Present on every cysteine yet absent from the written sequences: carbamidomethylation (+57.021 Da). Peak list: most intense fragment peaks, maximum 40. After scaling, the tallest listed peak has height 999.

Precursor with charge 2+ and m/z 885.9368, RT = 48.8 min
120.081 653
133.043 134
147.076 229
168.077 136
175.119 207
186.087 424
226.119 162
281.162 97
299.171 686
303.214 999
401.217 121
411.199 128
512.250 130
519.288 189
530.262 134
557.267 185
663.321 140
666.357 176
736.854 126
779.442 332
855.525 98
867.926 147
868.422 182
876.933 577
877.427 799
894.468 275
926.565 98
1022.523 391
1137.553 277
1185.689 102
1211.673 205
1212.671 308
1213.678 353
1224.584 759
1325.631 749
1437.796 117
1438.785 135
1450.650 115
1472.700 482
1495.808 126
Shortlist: {"QGLFTSDQDLFTDKR": "firm, 99%"}
Modified residues: none | Chemical formula: C77H119N21O27 | Calculated monoisotopic mass: 1769.8584 Da | Precursor mass error: +0.3 ppm | Share of listed intensity explained: 76% | Backbone bonds with an ion: 12 of 14 | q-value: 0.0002 | Neutral mass: 1769.859 Da
What each peak is:
175.119,y1
303.214,y2
519.288,y4
666.357,y5
779.442,y6
894.468,y7
1022.523,y8
1137.553,y9
1224.584,y10
1325.631,y11
663.321,y11²⁺
1472.700,y12
736.854,y12²⁺
186.087,b2
299.171,b3
401.217,y3-NH3
168.077,b2-H2O
281.162,b3-H2O
530.262,b5-NH3
1450.650,b13-H2O
876.933,prec-H2O²⁺
877.427,prec-NH3²⁺
120.081,Imm-F

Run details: Sample conditions: organism: Brassica napus; material: rapeseed protein isolate; extract: alkaline extraction, acid precipitation, soluble at pH 7.2, ultrafiltration 3 kDa. The peptides result from digestion with trypsin. Fragmentation was carried out by HCD, with Orbitrap Exploris 480 as the instrument.